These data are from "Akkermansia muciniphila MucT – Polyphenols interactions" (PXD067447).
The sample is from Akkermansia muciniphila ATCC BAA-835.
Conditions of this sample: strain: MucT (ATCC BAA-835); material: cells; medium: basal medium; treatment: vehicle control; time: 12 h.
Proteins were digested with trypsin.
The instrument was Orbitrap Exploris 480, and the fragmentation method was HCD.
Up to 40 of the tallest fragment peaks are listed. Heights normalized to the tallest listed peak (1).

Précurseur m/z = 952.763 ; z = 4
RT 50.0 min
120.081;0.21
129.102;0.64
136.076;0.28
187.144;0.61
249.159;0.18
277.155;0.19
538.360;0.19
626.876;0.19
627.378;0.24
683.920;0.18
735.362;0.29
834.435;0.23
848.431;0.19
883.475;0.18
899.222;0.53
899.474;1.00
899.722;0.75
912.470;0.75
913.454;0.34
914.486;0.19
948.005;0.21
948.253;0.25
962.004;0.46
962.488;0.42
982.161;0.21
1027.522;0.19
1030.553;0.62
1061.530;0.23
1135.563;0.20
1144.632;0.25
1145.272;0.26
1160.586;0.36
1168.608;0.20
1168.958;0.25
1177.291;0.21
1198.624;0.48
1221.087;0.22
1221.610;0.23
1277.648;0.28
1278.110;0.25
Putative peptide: TIPTLLIIKDGEIMDTMVGASSKDAIM[Oxidation]QRLRPFM 35% or TIPTLLIIKDGEIMDTMVGASSKDAIMQRLRPFM[Oxidation] 20%
Same sequence; the site is what is uncertain.
Precursor neutral mass: 3807.023 Da
Assignments for the first candidate: {"848.43": "y14^2+", "912.47": "y16^2+ +GA", "962.00": "y17^2+ +V", "1027.52": "y18^2+ +M", "1135.56": "y20^2+ +DT", "1198.62": "y32^3+", "899.22": "y32^4+", "187.14": "a2", "948.25": "prec-18^4+", "538.36": "int. PTLLI", "120.08": "F immonium", "899.47": "y32^4+ isotope", "899.72": "y32^4+ 2nd isotope"}